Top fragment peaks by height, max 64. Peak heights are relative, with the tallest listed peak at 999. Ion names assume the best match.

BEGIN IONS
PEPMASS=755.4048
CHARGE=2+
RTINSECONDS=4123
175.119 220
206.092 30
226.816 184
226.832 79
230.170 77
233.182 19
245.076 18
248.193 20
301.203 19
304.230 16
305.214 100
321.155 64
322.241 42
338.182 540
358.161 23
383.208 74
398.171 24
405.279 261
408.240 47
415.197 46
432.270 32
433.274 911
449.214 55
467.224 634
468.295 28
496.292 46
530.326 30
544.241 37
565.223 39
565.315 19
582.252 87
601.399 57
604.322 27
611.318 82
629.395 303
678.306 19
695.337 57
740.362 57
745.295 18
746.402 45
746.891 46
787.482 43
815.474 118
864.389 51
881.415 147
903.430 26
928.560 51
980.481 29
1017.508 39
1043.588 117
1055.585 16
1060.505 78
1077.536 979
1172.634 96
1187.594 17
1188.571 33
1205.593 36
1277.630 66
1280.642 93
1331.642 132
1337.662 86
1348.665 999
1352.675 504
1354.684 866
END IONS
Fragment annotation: 1077.54 (y_8+), 433.27 (b_1+), 467.22 (y_3+), 338.18 (y_2+), 629.40 (b_3+), 405.28 (a_1+), 175.12 (y_1+), 881.42 (y_6+), 815.47 (b_4+), 1043.59 (b_6+), 305.21 (tag ion), 1172.63 (b_7+), 582.25 (y_4+), 611.32 (internal PVWLD), 1060.51 (y_8-NH3+), 383.21 (internal PVW), 321.16 (y_2-NH3+), 740.36 (internal PVWLDE), 601.40 (a_3+), 695.34 (y_5+), 449.21 (y_3-H2O+), 864.39 (y_6-NH3+), 928.56 (b_5+), 746.89 (precursor-NH3++), 415.20 (internal WLD), 496.29 (internal PVWL), 746.40 (precursor-H2O++), 787.48 (a_4+), 565.22 (y_4-NH3+), 544.24 (internal WLDE), 530.33 (b_2+), 980.48 (y_7+), 358.16 (internal LDE), 678.31 (y_5-NH3+), 245.08 (internal DE)
Candidate: [TMTpro]-QPVWLDEYR
Assignment confidence: very strong
Formula: C64[13C]7H105N15[15N]2O19; Precursor mass error: +0.2 ppm; Share of listed intensity explained: 61%; Cleavages seen: 8 of 8; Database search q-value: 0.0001; Measured neutral mass: 1508.795 Da; Residues the ladder does not order: none

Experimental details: Digestion of the proteins employed trypsin. Which instrument? Orbitrap Fusion Lumos.